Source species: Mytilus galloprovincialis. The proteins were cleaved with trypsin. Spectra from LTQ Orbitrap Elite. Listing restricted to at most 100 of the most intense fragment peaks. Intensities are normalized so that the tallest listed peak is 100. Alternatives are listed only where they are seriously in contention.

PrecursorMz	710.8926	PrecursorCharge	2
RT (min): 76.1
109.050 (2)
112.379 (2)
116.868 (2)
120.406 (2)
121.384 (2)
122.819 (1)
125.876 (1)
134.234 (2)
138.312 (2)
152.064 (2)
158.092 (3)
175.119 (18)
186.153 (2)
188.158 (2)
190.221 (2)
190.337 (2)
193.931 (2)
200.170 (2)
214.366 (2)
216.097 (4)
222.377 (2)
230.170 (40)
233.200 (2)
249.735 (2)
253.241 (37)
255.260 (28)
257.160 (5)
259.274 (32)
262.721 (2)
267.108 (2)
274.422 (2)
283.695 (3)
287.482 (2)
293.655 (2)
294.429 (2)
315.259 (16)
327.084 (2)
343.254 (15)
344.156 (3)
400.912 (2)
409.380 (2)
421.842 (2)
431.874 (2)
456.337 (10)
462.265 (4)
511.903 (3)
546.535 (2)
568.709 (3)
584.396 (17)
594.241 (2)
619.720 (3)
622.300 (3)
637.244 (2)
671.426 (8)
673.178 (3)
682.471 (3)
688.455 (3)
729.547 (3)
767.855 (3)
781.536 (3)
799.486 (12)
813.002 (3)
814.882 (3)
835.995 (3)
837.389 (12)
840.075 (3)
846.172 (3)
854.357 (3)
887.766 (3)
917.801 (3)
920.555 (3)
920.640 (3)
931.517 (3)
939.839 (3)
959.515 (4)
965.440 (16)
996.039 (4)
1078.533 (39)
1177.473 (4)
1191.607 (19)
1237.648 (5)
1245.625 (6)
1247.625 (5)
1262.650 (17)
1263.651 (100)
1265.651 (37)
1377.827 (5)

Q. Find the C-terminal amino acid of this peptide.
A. The residue is arginine (R).

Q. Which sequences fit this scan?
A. [+229.1629]-LLQSQC[+57.0215]STVR
Est. probability: 99%

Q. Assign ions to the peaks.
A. 230.170 (whole tag), 1078.533 (y9), 175.119 (y1), 584.396 (b3), 965.440 (y8), 315.259 (a1), 343.254 (b1), 799.486 (b5), 837.389 (y7), 456.337 (b2), 671.426 (b4), 257.160 (y2-NH3), 959.515 (b6), 462.265 (y4), 344.156 (internal QSQ), 931.517 (a6), 158.092 (y1-NH3), 622.300 (y5)